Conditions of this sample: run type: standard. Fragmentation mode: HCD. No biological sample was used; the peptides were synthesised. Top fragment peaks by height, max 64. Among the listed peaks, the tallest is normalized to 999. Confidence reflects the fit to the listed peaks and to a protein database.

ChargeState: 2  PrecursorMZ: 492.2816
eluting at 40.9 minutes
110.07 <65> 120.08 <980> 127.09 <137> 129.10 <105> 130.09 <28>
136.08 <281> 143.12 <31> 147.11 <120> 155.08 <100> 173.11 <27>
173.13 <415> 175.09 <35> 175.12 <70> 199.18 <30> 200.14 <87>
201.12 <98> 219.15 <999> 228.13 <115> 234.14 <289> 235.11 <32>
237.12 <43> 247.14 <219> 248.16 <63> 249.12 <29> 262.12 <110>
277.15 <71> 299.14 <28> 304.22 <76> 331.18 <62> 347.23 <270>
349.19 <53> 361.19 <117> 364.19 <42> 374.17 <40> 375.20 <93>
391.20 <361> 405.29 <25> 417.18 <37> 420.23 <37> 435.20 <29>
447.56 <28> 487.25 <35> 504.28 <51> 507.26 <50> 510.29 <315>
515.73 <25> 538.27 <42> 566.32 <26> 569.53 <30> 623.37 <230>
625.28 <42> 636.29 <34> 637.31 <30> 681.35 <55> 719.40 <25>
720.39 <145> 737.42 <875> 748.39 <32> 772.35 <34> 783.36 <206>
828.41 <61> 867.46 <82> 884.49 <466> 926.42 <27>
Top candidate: VFNLYLSK - confident, 99%
Elemental formula: C48H74N10O12
Precursor mass error: -0.1 ppm
Bonds covered: 7 of 7
Order not shown by the fragments: none
Identified fragments: 120.08 = F immonium, 129.10 = y1-H2O, 130.09 = y1-NH3, 136.08 = Y immonium, 147.11 = y1, 173.13 = int LS-CO, 200.14 = int NL-CO, 201.12 = int LS, 219.15 = a2, 228.13 = int NL, 234.14 = y2, 247.14 = b2, 262.12 = int FN, 277.15 = int LY, 347.23 = y3, 361.19 = b3, 375.20 = int FNL, 391.20 = int NLY, 504.28 = int NLYL, 510.29 = y4, 538.27 = int FNLY, 623.37 = y5, 720.39 = y6-NH3, 737.42 = y6, 867.46 = y7-NH3, 884.49 = y7